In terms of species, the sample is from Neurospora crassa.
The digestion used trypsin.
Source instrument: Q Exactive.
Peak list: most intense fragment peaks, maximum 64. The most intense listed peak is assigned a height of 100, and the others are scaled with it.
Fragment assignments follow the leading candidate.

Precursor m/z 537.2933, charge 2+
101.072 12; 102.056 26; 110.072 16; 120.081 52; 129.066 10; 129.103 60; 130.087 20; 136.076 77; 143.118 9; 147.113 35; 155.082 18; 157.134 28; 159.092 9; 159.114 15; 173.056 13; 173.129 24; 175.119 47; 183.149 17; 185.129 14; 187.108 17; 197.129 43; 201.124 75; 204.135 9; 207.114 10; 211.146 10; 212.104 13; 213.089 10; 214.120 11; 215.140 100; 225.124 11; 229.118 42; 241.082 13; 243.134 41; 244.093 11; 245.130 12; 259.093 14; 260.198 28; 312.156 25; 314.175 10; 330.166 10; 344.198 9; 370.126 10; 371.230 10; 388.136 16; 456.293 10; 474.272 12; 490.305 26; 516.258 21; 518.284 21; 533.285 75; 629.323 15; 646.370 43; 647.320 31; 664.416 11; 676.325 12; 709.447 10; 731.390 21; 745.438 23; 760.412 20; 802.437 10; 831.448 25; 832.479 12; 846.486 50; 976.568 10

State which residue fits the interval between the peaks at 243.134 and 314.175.
Taking the difference yields 71.041, in agreement with alanine (A), residue mass 71.037.

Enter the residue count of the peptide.
9 residues.

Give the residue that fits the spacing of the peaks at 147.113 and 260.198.
Gap of 113.085 observed, consistent with residue mass 113.084 for leucine or isoleucine (L/I).

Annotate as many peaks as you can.
147.113,y1+ +K
260.198,y2+ +L
518.284,y4+ +EE
647.320,y5+ +E
760.412,y6+ +L
831.448,y7+ +A
243.134,b2+ +EL
314.175,b3+ +A
129.103,y1-H2O+
130.087,y1-NH3+
371.230,y3-H2O+
629.323,y5-H2O+
225.124,b2-H2O+
102.056,a1+
215.140,a2+
370.126,int(EEE-H2O)
388.136,int(EEE)

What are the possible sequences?
ELALEEELK
Conf.: almost certain, 99%

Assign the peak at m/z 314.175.
What appears at m/z 314.175 is b3+, namely the first 3 residues (ELA), charge 1+.

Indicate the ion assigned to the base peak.
The signal at m/z 215.140 is annotated a2+: the first 2 residues (EL), charge 1+, minus CO.

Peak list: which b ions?
b2 and b3.

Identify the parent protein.
Prefoldin subunit 4 (NCU03401, Q7RY10), residues 38 to 46.